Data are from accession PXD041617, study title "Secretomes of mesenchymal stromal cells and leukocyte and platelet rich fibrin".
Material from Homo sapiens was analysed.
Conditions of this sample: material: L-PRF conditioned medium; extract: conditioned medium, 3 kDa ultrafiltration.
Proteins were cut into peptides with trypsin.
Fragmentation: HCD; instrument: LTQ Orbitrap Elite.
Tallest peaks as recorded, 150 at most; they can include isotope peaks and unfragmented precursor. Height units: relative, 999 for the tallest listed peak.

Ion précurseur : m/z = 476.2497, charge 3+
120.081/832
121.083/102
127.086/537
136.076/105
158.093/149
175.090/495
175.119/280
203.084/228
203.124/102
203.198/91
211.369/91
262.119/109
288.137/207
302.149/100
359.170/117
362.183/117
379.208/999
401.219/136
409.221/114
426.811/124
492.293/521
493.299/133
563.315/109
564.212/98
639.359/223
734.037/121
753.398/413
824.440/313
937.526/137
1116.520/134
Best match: AMVGMLANFLGFR
ID confidence: high
Elemental formula: C65H103N17O15S2 | Calculated monoisotopic mass: 1425.7261 Da | Share of listed intensity explained: 78% | Bond coverage: 10 of 12 | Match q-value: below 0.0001 | Taxon: Homo sapiens | Termini: one end was not made by the enzyme | Residues the ladder does not order: A1-M2, G11-F12
Fragment matches: y3+ (379.208) | imm. F (120.081) | y4+ (492.293) | a2+ (175.090) | y6+ (753.398) | y7+ (824.440) | y1+ (175.119) | b2+ (203.084) | y5+ (639.359) | MVG internal (288.137) | y1-NH3+ (158.093) | y8+ (937.526) | VGML internal (401.219) | y4+ isotope (493.299) | b4+ (359.170) | y3-NH3+ (362.183) | NF internal (262.119) | imm. F isotope (121.083) | b3+ (302.149)